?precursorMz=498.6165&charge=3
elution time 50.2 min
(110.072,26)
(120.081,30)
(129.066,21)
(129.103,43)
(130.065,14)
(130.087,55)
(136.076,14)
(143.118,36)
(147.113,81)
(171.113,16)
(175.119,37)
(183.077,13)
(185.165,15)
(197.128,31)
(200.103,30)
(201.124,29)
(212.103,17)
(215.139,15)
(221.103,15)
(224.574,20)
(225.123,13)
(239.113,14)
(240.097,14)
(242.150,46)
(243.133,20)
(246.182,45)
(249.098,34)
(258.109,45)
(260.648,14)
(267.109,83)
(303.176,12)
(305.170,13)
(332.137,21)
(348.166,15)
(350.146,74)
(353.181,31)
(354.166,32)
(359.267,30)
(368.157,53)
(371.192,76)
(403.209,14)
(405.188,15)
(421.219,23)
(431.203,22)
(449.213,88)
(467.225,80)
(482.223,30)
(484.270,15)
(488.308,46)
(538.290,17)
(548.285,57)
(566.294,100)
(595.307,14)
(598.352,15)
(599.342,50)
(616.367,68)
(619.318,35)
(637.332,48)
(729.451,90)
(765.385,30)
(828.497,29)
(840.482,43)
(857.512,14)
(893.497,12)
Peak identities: y1 147.113 | y2 246.182 | y3 359.267 | y4 488.308 | y5 616.367 | y6 729.451 | y7 857.512 | b2 267.109 | b3 368.157 | b4 467.225 | b5 566.294 | b6 637.332 | b7 765.385 | y1-H2O 129.103 | y1-NH3 130.087 | y5-H2O 598.352 | y5-NH3 599.342 | y7-NH3 840.482 | b2-H2O 249.098 | b3-H2O 350.146 | b4-H2O 449.213 | b5-H2O 548.285 | b6-H2O 619.318 | a2 239.113 | int(VA-CO) 143.118 | int(VA) 171.113 | int(AQ) 200.103 | int(TV) 201.124 | int(EL-CO) 215.139 | int(EL-H2O) 225.123 | int(QE-H2O) 240.097 | int(QL) 242.150 | int(EL) 243.133 | int(QE) 258.109 | int(LQE-H2O) 353.181 | int(LQE) 371.192 | Imm-H 110.072
Top candidate: EHTVVAQLQELVK
Match confidence: possible
Could also be: EHTVVAQIQELVK - possible
The sequence fits with Ile and with Leu.

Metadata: The material is from Streptomyces peucetius subsp. caesius. Enzymatic digestion was performed using trypsin. Instrument = Q Exactive HF; fragmentation = HCD.